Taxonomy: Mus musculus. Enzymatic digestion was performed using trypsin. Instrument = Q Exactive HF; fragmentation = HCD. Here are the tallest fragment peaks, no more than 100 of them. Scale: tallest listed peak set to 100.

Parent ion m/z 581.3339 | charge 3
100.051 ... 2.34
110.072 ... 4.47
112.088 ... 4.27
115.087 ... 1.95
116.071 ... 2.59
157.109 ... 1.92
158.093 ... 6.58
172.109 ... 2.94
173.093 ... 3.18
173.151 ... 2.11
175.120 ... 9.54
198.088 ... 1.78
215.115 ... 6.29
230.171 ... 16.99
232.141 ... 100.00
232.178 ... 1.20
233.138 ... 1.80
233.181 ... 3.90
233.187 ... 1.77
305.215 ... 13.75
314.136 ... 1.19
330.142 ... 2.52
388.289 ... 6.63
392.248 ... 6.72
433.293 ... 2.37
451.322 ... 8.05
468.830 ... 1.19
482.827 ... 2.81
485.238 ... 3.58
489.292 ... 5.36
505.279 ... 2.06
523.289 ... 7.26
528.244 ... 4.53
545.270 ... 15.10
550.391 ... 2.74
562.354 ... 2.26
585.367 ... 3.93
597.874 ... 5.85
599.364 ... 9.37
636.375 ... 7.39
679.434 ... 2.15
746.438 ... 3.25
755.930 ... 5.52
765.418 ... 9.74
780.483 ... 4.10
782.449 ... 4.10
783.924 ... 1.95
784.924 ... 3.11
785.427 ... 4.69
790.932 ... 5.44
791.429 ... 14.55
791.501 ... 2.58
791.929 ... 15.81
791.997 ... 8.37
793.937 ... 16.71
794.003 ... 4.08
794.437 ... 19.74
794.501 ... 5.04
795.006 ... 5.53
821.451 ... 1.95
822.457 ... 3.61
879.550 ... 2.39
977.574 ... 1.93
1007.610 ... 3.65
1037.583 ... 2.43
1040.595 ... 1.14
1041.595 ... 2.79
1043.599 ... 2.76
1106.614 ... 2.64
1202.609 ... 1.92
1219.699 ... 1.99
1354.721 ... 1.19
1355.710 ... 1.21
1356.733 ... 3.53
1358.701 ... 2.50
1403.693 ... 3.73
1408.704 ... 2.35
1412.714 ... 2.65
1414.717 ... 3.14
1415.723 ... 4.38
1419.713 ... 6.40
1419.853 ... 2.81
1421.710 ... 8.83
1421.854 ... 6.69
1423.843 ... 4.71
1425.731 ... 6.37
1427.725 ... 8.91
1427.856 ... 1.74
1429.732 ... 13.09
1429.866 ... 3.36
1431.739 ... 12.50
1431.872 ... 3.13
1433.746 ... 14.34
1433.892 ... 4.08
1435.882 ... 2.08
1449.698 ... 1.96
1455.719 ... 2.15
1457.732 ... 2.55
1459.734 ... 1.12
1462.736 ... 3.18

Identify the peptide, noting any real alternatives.
1. (tmtpro)-SMLEK(tmtpro)PTDGR: 0.99

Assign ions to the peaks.
232.141 y2+ | 545.270 y5+ | 305.215 intact tag | 765.418 b4+ | 175.120 y1+ | 599.364 b5++ | 636.375 b3+ | 523.289 b2+ | 392.248 b1+ | 158.093 y1-NH3+ | 215.115 y2-NH3+ | 755.930 b8++ | 489.292 y6++ | 528.244 y5-NH3+ | 112.088 immonium R-NH3 | 746.438 K(tmtpro)PTD internal | 1106.614 y7+ | 330.142 y3-NH3+ | 505.279 b2-H2O+ | 1219.699 y8+ | 977.574 y6+ | 157.109 y1-H2O+ | 314.136 PTD internal
Probably co-isolated: (tmtpro)-K(tmtpro)GAVTEVK(tmtpro) (3+, m/z 582.05): 451.322 y1+ | 550.391 y2+ | 679.434 y3+ | 780.483 y4+ | 879.550 y5+ | 1007.610 y7+